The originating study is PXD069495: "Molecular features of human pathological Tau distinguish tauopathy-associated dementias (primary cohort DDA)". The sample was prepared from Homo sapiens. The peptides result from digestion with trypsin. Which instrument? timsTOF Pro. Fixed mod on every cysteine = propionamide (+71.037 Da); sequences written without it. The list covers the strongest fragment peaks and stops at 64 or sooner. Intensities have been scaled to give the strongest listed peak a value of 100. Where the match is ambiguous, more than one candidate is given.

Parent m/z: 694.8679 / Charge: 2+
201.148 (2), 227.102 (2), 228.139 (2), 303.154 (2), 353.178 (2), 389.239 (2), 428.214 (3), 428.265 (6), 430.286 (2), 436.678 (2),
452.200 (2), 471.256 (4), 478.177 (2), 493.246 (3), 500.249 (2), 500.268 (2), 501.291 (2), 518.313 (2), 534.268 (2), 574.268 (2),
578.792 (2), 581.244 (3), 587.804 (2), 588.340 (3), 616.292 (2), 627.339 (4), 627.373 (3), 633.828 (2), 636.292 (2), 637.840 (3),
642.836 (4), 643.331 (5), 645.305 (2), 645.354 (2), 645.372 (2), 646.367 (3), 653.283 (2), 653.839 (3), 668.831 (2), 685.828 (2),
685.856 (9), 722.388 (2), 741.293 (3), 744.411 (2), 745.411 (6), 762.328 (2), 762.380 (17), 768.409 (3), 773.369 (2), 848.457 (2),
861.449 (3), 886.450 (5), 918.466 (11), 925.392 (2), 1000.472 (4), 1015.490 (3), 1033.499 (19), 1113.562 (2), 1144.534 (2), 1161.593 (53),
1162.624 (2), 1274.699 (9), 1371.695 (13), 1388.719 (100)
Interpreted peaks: {"389.239": "y3 +IEK", "588.340": "y5 +AQ", "762.380": "y6 +C", "861.449": "y7 +V", "918.466": "y8 +G", "1033.499": "y9 +D", "1161.593": "y10 +K", "1274.699": "y11 +I", "637.840": "y11++", "228.139": "b2 +NI", "471.256": "b4 +KD", "627.339": "b6 +GV", "1000.472": "b9 +CAQ", "1113.562": "b10 +I", "500.268": "y4-NH3", "1015.490": "y9-H2O", "685.856": "precursor-H2O++", "1388.719": "precursor"}
Potential peptides:
  NIKDGVCAQIEK [0.99]
Precursor error: +6.0 ppm; Intensity explained: 67%; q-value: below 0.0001; Protein: CaM kinase-like vesicle-associated protein (CAMKV, Q8NCB2); Protein positions: 295-306; Taxon: Homo sapiens; Order not fixed by the main ion series: A8-Q9, E11-K12